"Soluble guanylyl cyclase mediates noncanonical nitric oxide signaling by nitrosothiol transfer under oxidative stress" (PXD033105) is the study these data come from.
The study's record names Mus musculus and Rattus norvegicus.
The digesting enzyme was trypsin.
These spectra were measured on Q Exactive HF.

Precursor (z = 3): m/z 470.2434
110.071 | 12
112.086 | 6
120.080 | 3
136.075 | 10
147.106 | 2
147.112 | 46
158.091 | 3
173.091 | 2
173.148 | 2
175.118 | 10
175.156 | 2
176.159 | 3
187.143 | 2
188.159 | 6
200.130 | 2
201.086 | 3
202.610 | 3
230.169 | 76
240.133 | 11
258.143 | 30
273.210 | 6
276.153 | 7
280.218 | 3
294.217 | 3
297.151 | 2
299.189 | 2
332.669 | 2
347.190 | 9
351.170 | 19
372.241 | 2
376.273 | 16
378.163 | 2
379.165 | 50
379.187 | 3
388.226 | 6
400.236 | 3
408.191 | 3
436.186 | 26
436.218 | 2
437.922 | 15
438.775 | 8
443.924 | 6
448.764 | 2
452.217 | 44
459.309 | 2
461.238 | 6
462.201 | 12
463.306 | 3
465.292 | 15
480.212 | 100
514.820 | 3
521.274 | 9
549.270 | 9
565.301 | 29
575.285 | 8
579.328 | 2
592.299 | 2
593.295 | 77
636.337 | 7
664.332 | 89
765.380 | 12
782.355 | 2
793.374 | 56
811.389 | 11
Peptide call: (+229.16)-SWIEALGVC(+45.99)R 70%
Measured neutral mass: 1407.708 Da
Annotated peaks: immonium R-NH3 = 112.086 | y1-NH3 = 158.091 | y1 = 175.118 | y5++ = 297.151 | y6++ = 332.669 | y4-H2O = 462.201 | y4 = 480.212 | y5 = 593.295 | y6 = 664.332 | y7 = 793.374